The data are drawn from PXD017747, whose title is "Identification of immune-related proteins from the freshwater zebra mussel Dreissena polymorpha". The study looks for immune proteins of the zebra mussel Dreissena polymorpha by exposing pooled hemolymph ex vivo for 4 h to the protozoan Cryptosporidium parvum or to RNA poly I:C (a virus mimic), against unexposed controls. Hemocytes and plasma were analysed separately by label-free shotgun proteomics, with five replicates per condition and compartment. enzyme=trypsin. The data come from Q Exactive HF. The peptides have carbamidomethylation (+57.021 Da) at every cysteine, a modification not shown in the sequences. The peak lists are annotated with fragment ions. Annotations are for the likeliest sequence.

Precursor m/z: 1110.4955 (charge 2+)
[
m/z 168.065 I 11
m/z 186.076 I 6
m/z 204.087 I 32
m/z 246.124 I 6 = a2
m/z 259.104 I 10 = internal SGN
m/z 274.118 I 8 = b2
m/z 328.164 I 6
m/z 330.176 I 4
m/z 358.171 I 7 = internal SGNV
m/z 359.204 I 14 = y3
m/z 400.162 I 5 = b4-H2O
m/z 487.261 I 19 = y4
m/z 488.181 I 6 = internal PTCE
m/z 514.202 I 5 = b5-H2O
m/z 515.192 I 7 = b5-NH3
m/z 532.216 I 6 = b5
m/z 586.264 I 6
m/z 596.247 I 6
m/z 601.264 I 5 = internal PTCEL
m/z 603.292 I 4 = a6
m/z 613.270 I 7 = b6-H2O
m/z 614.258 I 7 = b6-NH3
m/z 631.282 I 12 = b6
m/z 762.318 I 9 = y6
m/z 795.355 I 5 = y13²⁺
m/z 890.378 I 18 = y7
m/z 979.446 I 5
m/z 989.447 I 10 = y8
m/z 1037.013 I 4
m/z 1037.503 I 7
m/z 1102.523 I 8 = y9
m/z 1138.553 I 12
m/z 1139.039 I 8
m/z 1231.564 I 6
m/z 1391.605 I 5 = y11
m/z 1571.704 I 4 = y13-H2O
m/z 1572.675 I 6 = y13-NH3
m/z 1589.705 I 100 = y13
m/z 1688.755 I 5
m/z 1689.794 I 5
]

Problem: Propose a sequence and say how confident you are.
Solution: SWSGNVPTCELVQCDQPSR [near certain, 99%]